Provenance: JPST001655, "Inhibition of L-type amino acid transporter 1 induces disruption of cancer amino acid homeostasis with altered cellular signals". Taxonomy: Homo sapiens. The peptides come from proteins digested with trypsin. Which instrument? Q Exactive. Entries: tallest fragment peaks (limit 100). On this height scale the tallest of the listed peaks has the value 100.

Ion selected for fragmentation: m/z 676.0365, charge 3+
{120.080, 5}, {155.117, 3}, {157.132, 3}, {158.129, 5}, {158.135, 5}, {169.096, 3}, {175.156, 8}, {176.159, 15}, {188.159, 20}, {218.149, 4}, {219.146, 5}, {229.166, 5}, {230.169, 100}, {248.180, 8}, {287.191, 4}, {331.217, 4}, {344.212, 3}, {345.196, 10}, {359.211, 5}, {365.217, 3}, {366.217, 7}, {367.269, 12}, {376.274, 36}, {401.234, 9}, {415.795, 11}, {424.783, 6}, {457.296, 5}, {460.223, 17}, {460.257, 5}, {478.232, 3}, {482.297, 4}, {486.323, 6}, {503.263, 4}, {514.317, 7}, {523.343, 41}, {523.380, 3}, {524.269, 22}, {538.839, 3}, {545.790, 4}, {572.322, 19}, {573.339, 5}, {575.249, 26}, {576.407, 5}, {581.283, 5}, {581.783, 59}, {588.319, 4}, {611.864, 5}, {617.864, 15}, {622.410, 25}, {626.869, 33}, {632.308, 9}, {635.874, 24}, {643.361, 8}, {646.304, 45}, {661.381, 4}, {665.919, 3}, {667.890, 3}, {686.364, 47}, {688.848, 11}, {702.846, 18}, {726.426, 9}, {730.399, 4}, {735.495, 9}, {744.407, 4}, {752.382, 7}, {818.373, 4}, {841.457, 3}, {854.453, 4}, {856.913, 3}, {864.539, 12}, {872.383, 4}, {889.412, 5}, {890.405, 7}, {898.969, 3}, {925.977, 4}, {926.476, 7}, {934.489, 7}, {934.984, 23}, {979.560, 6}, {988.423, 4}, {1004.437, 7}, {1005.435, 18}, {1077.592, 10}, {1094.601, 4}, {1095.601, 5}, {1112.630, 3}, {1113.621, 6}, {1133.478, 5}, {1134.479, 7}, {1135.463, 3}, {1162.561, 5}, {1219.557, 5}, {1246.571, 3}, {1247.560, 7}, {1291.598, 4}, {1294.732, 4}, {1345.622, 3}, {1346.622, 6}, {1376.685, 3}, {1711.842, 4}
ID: (+229.16)-DDDK(+229.16)DDEIVFK(+229.16) [0.99]
Elemental formula: C81[13C]12H147N16[15N]3O30; Calculated mass: 2025.0875 Da; Bond coverage: 9 of 10; Species: Homo sapiens; Peptide ends: one end was not made by the enzyme
Explained peaks: 376.274 (y1 +K(+229.16)); 523.343 (y2 +F); 622.410 (y3 +V); 735.495 (y4 +I); 864.539 (y5 +E); 979.560 (y6 +D); 726.426 (y8(2+) +K(+229.16)D); 841.457 (y10(2+) +DD); 345.196 (b1 +(+229.16)-D); 460.223 (b2 +D); 575.249 (b3 +D); 524.269 (b5(2+) +K(+229.16)D); 1162.561 (b6 +D); 581.783 (b6(2+)); 1291.598 (b7 +E); 646.304 (b7(2+)); 702.846 (b8(2+) +I); 752.382 (b9(2+) +V); 588.319 (int DDK(+229.16)); 120.080 (F immonium); 230.169 (cleaved tag)